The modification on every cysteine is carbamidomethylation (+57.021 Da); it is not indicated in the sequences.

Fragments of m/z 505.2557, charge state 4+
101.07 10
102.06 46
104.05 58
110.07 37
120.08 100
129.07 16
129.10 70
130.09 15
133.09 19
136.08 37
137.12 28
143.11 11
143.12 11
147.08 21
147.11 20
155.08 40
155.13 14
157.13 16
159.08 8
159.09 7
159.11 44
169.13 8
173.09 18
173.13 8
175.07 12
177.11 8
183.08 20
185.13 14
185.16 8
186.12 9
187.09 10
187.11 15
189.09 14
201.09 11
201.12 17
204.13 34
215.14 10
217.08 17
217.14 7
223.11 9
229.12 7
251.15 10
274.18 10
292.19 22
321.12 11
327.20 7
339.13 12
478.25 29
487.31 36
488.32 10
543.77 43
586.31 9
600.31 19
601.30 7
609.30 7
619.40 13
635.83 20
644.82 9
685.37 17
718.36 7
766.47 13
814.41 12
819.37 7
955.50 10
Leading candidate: MMKDLEALMFDRSFVGK (0.90)
Molecular formula: C89H144N22O25S3; Error: +5.0 ppm; Matched intensity: 42%; Backbone bonds with an ion: 7 of 16; From protein: Phosphoglucomutase-1 (PGM1, P36871); Precursor neutral mass: 2016.994 Da; Order not fixed by the main ion series: M1-K3, D4-E6, F10-V15
Fragment ions:
- 102.06: immonium E
- 104.05: immonium M
- 120.08: immonium F
- 129.10: y1-H2O
- 130.09: y1-NH3
- 147.11: y1
- 186.12: y2-H2O
- 187.09: b3-H2O²⁺
- 187.11: y2-NH3
- 204.13: y2
- 478.25: y8²⁺
- 543.77: y9²⁺
- 600.31: y10²⁺
- 635.83: y11²⁺
- 814.41: y14²⁺
- 819.37: b7
- 955.50: y8

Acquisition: The sample was obtained from Homo sapiens. Sample details: material: prostate tissue (FFPE radical prostatectomy); extract: whole cell protein extract, SAX fractionated; method: Super-SILAC spike-in reference, Q Exactive. Digestion protease: trypsin. Fragmentation technique: HCD.